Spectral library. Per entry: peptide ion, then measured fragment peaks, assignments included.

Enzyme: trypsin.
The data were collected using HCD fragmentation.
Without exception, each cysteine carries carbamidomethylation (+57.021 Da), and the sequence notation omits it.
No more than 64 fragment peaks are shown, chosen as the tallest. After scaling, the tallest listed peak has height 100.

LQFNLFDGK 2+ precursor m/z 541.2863
(101.07;11) "imm(Q)"
(120.08;76) "imm(F)"
(129.10;26) "y1-H2O+"
(131.12;72)
(136.08;52)
(147.11;14) "y1+"
(175.12;22)
(183.11;9)
(183.15;11)
(185.16;8)
(197.13;8)
(199.14;33)
(199.18;27)
(200.14;11)
(201.12;11)
(204.13;45) "y2+"
(208.10;20)
(211.14;9)
(214.16;10) "a2+"
(215.14;13)
(225.12;26) "b2-NH3+"
(226.12;13)
(227.17;26)
(228.14;15)
(233.13;21)
(233.17;9)
(234.13;23)
(240.14;9)
(242.15;62) "b2+"
(244.13;11)
(249.12;9)
(249.16;11)
(251.10;8)
(261.12;16)
(262.12;47)
(263.13;20)
(265.16;8)
(277.12;12)
(280.17;9)
(312.23;41)
(319.16;43) "y3+"
(343.20;48)
(373.15;15)
(375.20;28) "int FNL"
(428.24;9)
(458.25;10)
(466.23;46) "y4+"
(475.74;9) "y8-H2O++"
(496.29;8)
(506.23;9)
(573.34;8)
(579.31;18) "y5+"
(676.33;9) "y6-NH3+"
(693.35;30) "y6+"
(694.35;11)
(708.33;8)
(720.40;12)
(822.40;8) "y7-H2O+"
(840.42;100) "y7+"
(842.42;11)
(920.52;8)
(951.45;20) "y8-NH3+"
(968.47;11) "y8+"
(970.46;9)
Confidence: high